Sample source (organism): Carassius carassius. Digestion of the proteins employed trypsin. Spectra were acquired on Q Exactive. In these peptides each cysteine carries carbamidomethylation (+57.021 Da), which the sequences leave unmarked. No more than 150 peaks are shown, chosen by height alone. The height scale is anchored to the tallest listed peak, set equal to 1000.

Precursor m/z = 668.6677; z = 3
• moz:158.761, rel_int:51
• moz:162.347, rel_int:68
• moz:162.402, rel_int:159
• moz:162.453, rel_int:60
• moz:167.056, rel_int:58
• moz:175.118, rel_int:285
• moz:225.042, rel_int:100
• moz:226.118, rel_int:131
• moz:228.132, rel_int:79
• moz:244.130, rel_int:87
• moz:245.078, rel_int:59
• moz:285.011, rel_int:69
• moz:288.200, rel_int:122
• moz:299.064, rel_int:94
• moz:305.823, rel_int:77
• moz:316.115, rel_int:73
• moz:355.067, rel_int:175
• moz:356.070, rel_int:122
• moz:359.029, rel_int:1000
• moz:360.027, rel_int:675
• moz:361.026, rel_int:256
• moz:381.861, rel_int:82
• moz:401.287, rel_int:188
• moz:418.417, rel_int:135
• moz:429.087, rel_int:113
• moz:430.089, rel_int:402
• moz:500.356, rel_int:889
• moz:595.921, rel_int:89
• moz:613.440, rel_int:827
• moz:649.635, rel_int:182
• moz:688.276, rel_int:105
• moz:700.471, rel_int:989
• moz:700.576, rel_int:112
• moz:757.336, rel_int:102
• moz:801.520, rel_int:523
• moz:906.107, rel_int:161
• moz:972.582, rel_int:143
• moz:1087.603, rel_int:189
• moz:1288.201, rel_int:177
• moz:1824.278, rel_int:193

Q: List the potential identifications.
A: DKEADEAGTDGNTSLVLLR
Probability correct: 99%

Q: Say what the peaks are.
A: 175.118 = y1, 226.118 = b2-H2O, 244.130 = b2, 245.078 = internal DE, 288.200 = y2, 316.115 = internal EAD, 401.287 = y3, 500.356 = y4, 613.440 = y5, 688.276 = b6, 700.471 = y6, 801.520 = y7, 972.582 = y9, 1087.603 = y10

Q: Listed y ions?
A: y1, y2, y3, y4, y5, y6, y7, y9 and y10.